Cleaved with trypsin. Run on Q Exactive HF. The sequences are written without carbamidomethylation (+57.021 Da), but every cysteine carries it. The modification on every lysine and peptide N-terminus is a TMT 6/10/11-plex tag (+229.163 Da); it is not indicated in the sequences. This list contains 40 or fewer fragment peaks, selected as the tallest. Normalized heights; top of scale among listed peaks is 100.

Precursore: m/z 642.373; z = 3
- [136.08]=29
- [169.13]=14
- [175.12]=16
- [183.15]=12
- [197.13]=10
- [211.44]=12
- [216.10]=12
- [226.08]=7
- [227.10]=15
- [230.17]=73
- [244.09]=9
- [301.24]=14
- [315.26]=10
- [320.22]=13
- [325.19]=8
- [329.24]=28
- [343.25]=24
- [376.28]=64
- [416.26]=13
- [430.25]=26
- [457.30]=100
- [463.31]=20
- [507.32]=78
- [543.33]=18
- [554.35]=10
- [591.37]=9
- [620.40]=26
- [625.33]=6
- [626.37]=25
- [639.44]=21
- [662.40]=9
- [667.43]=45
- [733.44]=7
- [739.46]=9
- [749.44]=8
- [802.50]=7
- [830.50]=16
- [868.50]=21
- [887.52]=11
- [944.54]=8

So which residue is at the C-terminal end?
Residue: lysine (K).

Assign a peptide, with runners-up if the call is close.
LPGELEPVQAAQSK - high

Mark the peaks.
376.28 -> y1+; 463.31 -> y2+; 591.37 -> y3+; 662.40 -> y4+; 733.44 -> y5+; 343.25 -> b1+; 626.37 -> b4+; 739.46 -> b5+; 868.50 -> b6+; 315.26 -> a1+; 325.19 -> PVQ internal; 230.17 -> tag ion

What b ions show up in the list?
b1, b4, b5 and b6.